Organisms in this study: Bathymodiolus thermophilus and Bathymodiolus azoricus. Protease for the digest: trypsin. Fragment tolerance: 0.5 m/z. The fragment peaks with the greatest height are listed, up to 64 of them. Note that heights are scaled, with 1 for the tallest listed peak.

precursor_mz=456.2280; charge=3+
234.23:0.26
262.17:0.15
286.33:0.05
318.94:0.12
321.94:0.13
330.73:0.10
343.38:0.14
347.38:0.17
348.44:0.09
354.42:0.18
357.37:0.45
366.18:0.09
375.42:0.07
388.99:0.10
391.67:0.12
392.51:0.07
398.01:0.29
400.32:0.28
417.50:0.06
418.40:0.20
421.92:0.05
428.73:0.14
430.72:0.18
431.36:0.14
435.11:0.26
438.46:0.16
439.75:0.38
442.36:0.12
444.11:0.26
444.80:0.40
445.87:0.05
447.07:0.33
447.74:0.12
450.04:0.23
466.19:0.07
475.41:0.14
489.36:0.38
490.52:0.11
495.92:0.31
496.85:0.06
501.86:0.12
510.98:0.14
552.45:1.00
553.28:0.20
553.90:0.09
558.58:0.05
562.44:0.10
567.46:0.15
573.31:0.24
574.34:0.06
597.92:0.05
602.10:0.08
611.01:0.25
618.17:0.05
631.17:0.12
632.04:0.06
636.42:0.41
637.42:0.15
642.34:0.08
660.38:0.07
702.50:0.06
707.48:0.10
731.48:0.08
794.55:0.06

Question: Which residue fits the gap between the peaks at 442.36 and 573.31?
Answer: The distance between the peaks is 130.95, which fits the residue mass of methionine (M), 131.04.

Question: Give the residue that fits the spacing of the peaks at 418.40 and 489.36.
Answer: The residue matching the gap of 70.96 is alanine (A), residue mass 71.04.

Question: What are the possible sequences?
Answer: KDPTMSAM[Oxidation]AALSK
Estimated confidence: 99%
Close rivals: none

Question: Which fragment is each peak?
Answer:
* 234.23 = y_2
* 318.94 = y_6^2
* 330.73 = b_6^2
* 347.38 = y_3
* 354.42 = y_7^2
* 357.37 = b_7-H2O^2
* 366.18 = b_7^2
* 398.01 = y_8^2
* 400.32 = y_4-H2O
* 418.40 = y_4
* 439.75 = b_8^2
* 442.36 = b_4
* 475.41 = b_9^2
* 489.36 = y_5
* 490.52 = y_5 iso1
* 510.98 = b_10^2
* 562.44 = y_11^2
* 567.46 = b_11^2
* 573.31 = b_5
* 574.34 = b_5 iso1
* 611.01 = b_12^2 or y_12-H2O^2
* 636.42 = y_6
* 637.42 = y_6 iso1
* 642.34 = b_6-H2O
* 660.38 = b_6
* 707.48 = y_7
* 731.48 = b_7
* 794.55 = y_8

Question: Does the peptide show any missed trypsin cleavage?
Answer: Cleavage was missed after K1, for a total of 1.

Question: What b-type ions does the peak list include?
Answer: b4, b5, b6, b7, b8, b9, b10 and b11.